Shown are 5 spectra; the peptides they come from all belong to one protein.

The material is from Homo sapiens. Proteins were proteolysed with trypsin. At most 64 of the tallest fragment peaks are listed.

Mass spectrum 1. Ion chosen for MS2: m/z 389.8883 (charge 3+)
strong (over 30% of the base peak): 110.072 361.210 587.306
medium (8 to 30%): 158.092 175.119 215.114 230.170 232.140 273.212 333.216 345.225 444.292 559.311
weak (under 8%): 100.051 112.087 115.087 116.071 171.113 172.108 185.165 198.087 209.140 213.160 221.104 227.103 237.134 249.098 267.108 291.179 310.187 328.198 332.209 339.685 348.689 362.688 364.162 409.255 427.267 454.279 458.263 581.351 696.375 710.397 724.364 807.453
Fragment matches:
175.12	y1
232.14	y2
345.23	y3
444.29	y4
581.35	y5
291.18	y5²⁺
710.40	y6
807.45	y7
361.21	b1
458.26	b2
587.31	b3
724.36	b4
362.69	b4²⁺
158.09	y1-NH3
215.11	y2-NH3
328.20	y3-NH3
427.27	y4-NH3
333.22	a1
559.31	a3
696.38	a4
171.11	int LG
185.17	int VL-CO
209.14	int HV-CO
213.16	int VL
227.10	int PE
237.13	int HV
249.10	int EH-H2O
267.11	int EH
364.16	int PEH
110.07	Imm-H
112.09	Imm-R-NH3
230.17	tag ion
Top hit: [TMT6plex]-MPEHVLGR - almost certain

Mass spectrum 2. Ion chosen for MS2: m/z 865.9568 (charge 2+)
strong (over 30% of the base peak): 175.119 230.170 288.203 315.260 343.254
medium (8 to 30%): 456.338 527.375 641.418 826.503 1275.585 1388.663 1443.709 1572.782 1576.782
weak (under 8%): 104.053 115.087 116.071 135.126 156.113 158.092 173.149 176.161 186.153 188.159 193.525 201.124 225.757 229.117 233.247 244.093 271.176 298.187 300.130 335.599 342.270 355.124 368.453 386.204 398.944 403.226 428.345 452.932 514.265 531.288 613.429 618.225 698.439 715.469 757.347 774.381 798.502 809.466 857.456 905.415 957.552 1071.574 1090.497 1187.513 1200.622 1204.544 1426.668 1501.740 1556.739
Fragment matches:
175.12	y1
288.20	y2
403.23	y3
531.29	y4
774.38	y6
905.42	y7
1090.50	y9
1204.54	y10
1275.59	y11
1388.66	y12
343.25	b1
456.34	b2
527.38	b3
641.42	b4
698.44	b5
826.50	b6
1071.57	b8
1200.62	b9
1443.71	b11
158.09	y1-NH3
271.18	y2-NH3
386.20	y3-NH3
514.27	y4-NH3
757.35	y6-NH3
1187.51	y10-NH3
809.47	b6-NH3
315.26	a1
428.35	a2
798.50	a6
201.12	int DI-CO
229.12	int DI
244.09	int NE
300.13	int NGQ
104.05	Imm-M
230.17	tag ion
Top hit: [TMT6plex]-ILANGQMNEQDIR - almost certain

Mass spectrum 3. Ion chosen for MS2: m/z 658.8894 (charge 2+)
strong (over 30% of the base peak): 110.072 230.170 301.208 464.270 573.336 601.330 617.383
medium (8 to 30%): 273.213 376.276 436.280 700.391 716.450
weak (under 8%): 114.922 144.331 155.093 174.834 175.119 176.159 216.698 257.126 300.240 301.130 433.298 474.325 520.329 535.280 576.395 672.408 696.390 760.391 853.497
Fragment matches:
376.28	y1
433.30	y2
520.33	y3
617.38	y4
716.45	y5
301.21	b1
464.27	b2
601.33	b3
700.39	b4
273.21	a1
436.28	a2
573.34	a3
672.41	a4
301.13	int YH
110.07	Imm-H
230.17	tag ion
Top hit: [TMT6plex]-AYHVPSGK[TMT6plex] - almost certain

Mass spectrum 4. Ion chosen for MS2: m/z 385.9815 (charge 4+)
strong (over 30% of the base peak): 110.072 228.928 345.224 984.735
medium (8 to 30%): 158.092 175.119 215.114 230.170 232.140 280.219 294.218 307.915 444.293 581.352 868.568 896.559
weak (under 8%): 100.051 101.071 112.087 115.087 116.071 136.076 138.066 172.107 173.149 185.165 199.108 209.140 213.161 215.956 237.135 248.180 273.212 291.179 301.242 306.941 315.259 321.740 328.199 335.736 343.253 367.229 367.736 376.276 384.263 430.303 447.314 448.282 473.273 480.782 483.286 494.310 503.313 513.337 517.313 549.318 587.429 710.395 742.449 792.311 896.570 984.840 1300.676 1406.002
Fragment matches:
175.12	y1
232.14	y2
345.22	y3
444.29	y4
581.35	y5
291.18	y5²⁺
710.40	y6
587.43	b1
294.22	b1²⁺
367.74	b2²⁺
480.78	b4²⁺
549.32	b5²⁺
158.09	y1-NH3
215.11	y2-NH3
328.20	y3-NH3
896.56	b4-CH4SO
185.17	int VL-CO
209.14	int HV-CO
213.16	int VL
237.14	int HV
110.07	Imm-H
112.09	Imm-R-NH3
230.17	tag ion
Top hit: [TMT6plex]-K[TMT6plex]M[Oxidation]PEHVLGR - almost certain

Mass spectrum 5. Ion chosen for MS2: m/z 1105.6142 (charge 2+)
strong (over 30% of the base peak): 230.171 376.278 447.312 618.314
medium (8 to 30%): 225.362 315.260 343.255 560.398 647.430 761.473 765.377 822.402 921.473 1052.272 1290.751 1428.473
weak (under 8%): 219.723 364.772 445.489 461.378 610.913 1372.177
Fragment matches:
376.28	y1
447.31	y2
560.40	y3
647.43	y4
761.47	y5
343.26	b1
618.31	b3
765.38	b4
822.40	b5
921.47	b6
315.26	a1
230.17	tag ion
Top hit: [TMT6plex]-LC[Carbamidomethyl]DFGVSTQLVNSIAK[TMT6plex] - almost certain

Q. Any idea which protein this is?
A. Dual specificity mitogen-activated protein kinase kinase 5 (MAP2K5, Q13163).

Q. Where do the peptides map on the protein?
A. ILANGQMNEQDIR (155-167), AYHVPSGK (183-190), KMPEHVLGR (254-262), MPEHVLGR (255-262), LCDFGVSTQLVNSIAK (299-314).

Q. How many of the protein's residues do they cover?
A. Sequence coverage: 46/448 residues, 10%.